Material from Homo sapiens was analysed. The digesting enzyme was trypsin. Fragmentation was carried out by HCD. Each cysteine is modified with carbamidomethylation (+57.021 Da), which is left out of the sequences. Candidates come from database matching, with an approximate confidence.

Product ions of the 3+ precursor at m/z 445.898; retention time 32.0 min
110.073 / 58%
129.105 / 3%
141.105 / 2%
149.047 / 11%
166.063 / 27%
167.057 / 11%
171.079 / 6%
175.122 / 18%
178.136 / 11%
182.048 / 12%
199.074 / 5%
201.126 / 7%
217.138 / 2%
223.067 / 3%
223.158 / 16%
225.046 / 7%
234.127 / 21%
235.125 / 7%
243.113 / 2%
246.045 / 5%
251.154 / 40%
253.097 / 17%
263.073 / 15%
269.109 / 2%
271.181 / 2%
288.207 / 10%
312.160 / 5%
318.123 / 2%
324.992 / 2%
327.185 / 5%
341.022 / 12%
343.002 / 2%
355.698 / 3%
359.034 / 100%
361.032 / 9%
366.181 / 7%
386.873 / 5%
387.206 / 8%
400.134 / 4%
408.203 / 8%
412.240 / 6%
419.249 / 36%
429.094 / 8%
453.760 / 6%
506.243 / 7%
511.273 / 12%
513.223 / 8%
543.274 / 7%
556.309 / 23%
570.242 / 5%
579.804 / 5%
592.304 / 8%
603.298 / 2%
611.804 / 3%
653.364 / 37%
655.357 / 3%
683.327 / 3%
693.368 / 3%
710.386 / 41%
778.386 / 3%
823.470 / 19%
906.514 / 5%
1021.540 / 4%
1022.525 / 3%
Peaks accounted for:
* 175.122 = y(1)+
* 288.207 = y(2)+
* 419.249 = y(3)+
* 556.309 = y(4)+
* 653.364 = y(5)+
* 327.185 = y(5)++
* 710.386 = y(6)+
* 355.698 = y(6)++
* 823.470 = y(7)+
* 412.240 = y(7)++
* 543.274 = y(9)++
* 611.804 = y(10)++
* 408.203 = y(10)+++
* 251.154 = b(2)+
* 366.181 = b(3)+
* 513.223 = b(4)+
* 683.327 = b(6)+
* 271.181 = y(2)-NH3+
* 906.514 = y(8)-CH4SO+
* 1021.540 = y(9)-CH4SO+
* 511.273 = y(9)-CH4SO++
* 579.804 = y(10)-CH4SO++
* 223.158 = a(2)+
* 253.097 = int(HD)
* 263.073 = int(DM[+15.9949])
* 269.109 = int(HM)
* 400.134 = int(HDM[+15.9949])
* 110.073 = immonium H
Sequence: LHDM[+15.9949]LGPHMLR
Confidence: 99%
Chemical formula: C57H94N18O15S2
Source protein: Chromodomain-helicase-DNA-binding protein 4 (CHD4, Q14839)
Position in protein: 946-956
Neutral mass: 1334.672 Da